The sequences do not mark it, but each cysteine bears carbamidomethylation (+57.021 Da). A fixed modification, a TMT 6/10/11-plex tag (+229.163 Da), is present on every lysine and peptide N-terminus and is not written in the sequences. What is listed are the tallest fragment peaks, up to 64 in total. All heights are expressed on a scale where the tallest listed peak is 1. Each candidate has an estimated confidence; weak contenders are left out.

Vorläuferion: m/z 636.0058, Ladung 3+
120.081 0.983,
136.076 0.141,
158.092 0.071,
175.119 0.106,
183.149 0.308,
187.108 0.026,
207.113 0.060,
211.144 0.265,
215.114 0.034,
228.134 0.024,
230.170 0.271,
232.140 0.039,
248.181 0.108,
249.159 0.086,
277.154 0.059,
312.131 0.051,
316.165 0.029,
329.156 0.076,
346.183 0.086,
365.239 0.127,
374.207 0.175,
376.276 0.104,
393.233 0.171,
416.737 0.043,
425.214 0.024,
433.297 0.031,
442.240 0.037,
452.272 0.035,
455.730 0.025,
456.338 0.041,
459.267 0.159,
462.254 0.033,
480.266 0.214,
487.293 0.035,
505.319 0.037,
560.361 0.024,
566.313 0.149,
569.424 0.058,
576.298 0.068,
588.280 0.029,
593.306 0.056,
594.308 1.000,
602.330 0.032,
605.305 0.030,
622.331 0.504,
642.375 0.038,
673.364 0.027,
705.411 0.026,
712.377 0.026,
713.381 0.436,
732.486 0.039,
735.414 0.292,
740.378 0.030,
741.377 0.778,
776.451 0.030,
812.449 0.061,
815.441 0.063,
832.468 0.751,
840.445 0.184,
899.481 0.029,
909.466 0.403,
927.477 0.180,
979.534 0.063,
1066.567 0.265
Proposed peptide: YSNFVSFPLYLNGR
Estimated probability: 0.99
Chemical formula: C88[13C]4H133N20[15N]O23; Theoretical neutral mass: 1904.9988 Da; Precursor mass error: -1.7 ppm; Bonds covered: 13 of 13; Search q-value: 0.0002; Measured neutral mass: 1904.996 Da; Order taken from the database: none
Interpreted peaks: 120.081: imm. F | 136.076: imm. Y | 158.092: y1-NH3 | 175.119: y1 | 183.149: internal-PL-CO | 187.108: internal-VS | 211.144: internal-PL | 215.114: y2-NH3 | 228.134: internal-LN | 230.170: tag ion | 232.140: y2 | 249.159: internal-LY-CO | 277.154: internal-LY | 329.156: y3-NH3 | 346.183: y3 | 365.239: a1 | 374.207: internal-PLY | 393.233: b1 | 416.737: y7^2 | 442.240: y4-NH3 | 452.272: a2 | 459.267: y4 | 462.254: b2-H2O | 480.266: b2 | 487.293: internal-PLYL | 566.313: a3 | 576.298: b3-H2O | 594.308: b3 | 605.305: y5-NH3 | 622.331: y5 | 713.381: a4 | 735.414: y6 | 741.377: b4 | 812.449: a5 | 815.441: y7-NH3 | 832.468: y7 | 840.445: b5 | 899.481: a6 | 909.466: b6-H2O | 927.477: b6 | 979.534: y8 | 1066.567: y9

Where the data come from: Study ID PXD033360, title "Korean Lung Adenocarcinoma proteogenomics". This sample is of Homo sapiens origin. Conditions of this sample: material: lung tissue; clinical group: never-smoker lung adenocarcinoma without EGFR or ALK alteration; extract: tryptic peptides, high-pH reversed-phase fraction, global proteome; fraction: 24. Proteolysis: trypsin. Setup: Q Exactive, HCD.